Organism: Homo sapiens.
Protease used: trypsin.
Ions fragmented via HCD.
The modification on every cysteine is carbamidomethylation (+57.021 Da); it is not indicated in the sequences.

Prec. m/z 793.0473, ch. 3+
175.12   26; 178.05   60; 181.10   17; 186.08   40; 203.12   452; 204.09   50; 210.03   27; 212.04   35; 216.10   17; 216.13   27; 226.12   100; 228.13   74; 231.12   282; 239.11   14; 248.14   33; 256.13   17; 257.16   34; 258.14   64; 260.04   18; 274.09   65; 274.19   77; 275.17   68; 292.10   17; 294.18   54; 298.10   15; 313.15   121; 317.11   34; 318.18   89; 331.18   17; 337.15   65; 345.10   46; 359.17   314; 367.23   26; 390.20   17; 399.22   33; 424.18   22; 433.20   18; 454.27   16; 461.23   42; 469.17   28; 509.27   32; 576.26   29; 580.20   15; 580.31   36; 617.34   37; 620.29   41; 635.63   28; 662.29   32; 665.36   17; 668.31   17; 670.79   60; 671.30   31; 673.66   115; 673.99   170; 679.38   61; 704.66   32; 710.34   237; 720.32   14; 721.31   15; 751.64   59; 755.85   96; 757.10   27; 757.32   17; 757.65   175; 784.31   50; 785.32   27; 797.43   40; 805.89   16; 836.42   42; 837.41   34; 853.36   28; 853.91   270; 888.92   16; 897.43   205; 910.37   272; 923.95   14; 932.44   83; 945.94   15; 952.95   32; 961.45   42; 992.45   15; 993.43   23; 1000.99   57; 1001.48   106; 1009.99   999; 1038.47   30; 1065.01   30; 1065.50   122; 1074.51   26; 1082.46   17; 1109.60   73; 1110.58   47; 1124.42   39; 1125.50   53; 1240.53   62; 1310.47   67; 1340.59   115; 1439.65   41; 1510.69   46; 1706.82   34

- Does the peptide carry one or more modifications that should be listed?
  No modification to report.

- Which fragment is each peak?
  203.12 a2, 216.10 internal-QS, 216.13 internal-SK, 226.12 internal-QP, 228.13 internal-VQ, 231.12 b2, 258.14 internal-AVS, 313.15 internal-PQS, 318.18 y3, 331.18 a3, 359.17 b3, 367.23 internal-PVAV, 433.20 y4, 454.27 internal-PVAVS, 509.27 internal-PQSPV, 580.31 internal-PQSPVA, 662.29 y12-NH3²⁺, 670.79 y12²⁺, 673.66 y19³⁺, 673.99 y19³⁺ isotope, 755.85 y14²⁺, 853.91 y16²⁺, 888.92 y17-NH3²⁺, 897.43 y17²⁺, 910.37 y8, 952.95 y18-NH3²⁺, 961.45 y18²⁺, 1000.99 y19-H2O²⁺, 1001.48 y19-NH3²⁺, 1009.99 y19²⁺, 1038.47 y9, 1065.01 y20-H2O²⁺, 1065.50 y20-NH3²⁺, 1125.50 y10, 1340.59 y12, 1439.65 y13, 1510.69 y14, 1706.82 y16

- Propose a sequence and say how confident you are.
  MVQPQSPVAVSQSKPGCYDNGK
Probability: 99%